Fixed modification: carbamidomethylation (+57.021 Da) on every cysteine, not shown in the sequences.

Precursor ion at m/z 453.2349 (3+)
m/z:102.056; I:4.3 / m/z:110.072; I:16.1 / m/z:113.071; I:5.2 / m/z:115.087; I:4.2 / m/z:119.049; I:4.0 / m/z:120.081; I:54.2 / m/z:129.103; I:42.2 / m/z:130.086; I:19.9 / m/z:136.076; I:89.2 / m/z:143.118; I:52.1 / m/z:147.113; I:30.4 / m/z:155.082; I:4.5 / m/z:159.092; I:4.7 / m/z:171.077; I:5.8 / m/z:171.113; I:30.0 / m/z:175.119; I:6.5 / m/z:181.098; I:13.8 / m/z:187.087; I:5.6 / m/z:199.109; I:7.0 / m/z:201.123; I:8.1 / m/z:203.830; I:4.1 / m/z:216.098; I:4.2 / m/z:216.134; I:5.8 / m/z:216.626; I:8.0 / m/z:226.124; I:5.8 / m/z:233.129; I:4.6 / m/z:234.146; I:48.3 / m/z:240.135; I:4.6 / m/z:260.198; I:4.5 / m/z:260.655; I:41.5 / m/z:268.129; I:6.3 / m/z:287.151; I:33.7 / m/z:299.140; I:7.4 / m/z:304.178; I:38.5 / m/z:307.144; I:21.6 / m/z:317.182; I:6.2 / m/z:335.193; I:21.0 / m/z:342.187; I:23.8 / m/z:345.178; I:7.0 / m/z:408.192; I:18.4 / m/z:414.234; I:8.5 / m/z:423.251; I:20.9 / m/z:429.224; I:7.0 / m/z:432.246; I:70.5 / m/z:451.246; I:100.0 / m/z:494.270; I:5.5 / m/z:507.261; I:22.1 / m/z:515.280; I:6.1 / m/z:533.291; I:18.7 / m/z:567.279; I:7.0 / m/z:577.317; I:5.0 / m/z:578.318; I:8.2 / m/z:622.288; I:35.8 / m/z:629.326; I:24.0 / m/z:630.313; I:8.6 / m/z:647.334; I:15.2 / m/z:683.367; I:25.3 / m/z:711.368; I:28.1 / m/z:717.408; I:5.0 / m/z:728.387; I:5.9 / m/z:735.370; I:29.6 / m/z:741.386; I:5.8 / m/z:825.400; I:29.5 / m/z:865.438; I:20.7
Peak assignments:
m/z 147.113: y1
m/z 234.146: y2
m/z 335.193: y3
m/z 432.246: y4
m/z 216.626: y4^2+
m/z 533.291: y5
m/z 647.334: y6
m/z 304.178: b2
m/z 451.246: b3
m/z 226.124: b3^2+
m/z 711.368: b5
m/z 825.400: b6
m/z 129.103: y1-H2O
m/z 130.086: y1-NH3
m/z 216.134: y2-H2O
m/z 317.182: y3-H2O
m/z 159.092: y3-H2O^2+
m/z 414.234: y4-H2O
m/z 515.280: y5-H2O
m/z 629.326: y6-H2O
m/z 630.313: y6-NH3
m/z 287.151: b2-NH3
m/z 423.251: a3
m/z 683.367: a5
m/z 171.113: int TP-CO
m/z 181.098: int TP-H2O
m/z 199.109: int TP
m/z 216.098: int NT
m/z 408.192: int FPY
m/z 120.081: imm F
m/z 136.076: imm Y
Peptide call: FRFPYNTPTSK, probability 99%
Mods: none
Molecular formula: C64H92N16O17
Share of listed intensity explained: 68%
Cleavages seen: 8 of 10
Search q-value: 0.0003
Measured neutral mass: 1356.683 Da
Order not fixed by the main ion series: F1-R2, P4-Y5

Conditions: The protease here was trypsin. Fragmentation: HCD; instrument: Q Exactive.